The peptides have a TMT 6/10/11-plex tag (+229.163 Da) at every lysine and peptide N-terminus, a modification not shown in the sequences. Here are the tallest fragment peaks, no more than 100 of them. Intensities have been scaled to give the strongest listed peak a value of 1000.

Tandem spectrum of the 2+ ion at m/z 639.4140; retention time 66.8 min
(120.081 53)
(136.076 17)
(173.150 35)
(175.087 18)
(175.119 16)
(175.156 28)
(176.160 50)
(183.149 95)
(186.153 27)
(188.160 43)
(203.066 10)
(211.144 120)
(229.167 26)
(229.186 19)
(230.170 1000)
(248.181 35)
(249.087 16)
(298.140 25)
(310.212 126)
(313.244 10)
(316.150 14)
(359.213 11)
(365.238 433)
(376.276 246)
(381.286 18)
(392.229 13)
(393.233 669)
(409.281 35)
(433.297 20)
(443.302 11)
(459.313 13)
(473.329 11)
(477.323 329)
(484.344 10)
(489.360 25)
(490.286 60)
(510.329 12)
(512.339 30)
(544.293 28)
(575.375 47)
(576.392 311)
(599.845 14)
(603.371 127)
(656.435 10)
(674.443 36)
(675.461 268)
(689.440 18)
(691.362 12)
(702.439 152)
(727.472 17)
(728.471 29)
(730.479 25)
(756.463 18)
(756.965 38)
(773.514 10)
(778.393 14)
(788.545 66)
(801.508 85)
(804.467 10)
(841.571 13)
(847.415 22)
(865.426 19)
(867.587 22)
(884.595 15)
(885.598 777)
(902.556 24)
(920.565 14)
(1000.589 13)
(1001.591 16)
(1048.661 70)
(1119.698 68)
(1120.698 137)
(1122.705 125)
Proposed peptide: YPIVVTK
P(correct): 99%
Error: -2.0 ppm
Backbone bonds with an ion: 6 of 6
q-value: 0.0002
Source protein: Neuropathy target esterase sws (sws, Q9U969)
Matched peaks:
230.170 whole tag
885.598 y(6)
393.233 b(1)
365.238 a(1)
477.323 y(2)
576.392 y(3)
675.461 y(4)
376.276 y(1)
702.439 b(4)
603.371 b(3)
310.212 PIV internal
211.144 PI internal
183.149 PI-28 internal
801.508 b(5)
788.545 y(5)
490.286 b(2)
575.375 a(3)
674.443 a(4)
409.281 PIVV internal
902.556 b(6)
867.587 y(6)-18
136.076 immonium Y
459.313 y(2)-18
510.329 PIVVT internal
443.302 y(6)^2
773.514 a(5)

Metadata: Organism of origin: Drosophila melanogaster. The sample: run type: fraction series; strain: w1118; material: thorax (skeletal muscle), male; mixed conditions: age 1 week and 8 weeks; fraction: 11. Proteins were proteolysed with trypsin. Instrument: Orbitrap Fusion (fragmentation by HCD).